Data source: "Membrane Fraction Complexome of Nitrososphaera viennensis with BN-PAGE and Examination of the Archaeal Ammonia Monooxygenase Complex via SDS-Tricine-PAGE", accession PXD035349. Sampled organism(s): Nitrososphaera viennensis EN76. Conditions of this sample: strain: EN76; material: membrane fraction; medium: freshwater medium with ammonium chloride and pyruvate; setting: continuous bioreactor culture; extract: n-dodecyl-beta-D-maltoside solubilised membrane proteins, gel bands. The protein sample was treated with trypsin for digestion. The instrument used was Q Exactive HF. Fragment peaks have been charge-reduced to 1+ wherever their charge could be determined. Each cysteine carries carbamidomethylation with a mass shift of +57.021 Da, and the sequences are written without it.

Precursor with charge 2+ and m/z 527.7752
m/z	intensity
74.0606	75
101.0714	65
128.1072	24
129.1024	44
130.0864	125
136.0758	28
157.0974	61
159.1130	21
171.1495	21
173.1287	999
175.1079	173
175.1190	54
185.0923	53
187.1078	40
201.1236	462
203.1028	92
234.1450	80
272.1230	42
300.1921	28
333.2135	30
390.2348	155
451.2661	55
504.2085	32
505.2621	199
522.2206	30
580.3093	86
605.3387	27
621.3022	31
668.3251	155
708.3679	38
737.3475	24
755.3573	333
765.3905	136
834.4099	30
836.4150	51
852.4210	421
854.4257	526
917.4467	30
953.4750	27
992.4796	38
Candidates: {"TVVSYN(+0.98)GVSK": "almost certain, 99%"}
Modified residues: deamidation on N6; Molecular formula: C46H75N11O17; Theoretical neutral mass: 1053.5342 Da; Precursor error: +1.5 ppm; Bond coverage: 7 of 9; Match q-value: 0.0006; Observed mass: 1053.536 Da; Residues the ladder does not order: T1-V2, S9-K10
Explained peaks: a1 74.0606, y1-H2O 129.1024, y1-NH3 130.0864, imm. Y 136.0758, internal GV 157.0974, internal VS-CO 159.1130, a2 173.1287, internal VS 187.1078, b2 201.1236, y2 234.1450, internal N(+0.98)GV 272.1230, b3 300.1921, y3 333.2135, y4 390.2348, y5 505.2621, y6 668.3251, y7-H2O 737.3475, y7 755.3573, y8-H2O 836.4150, y8 854.4257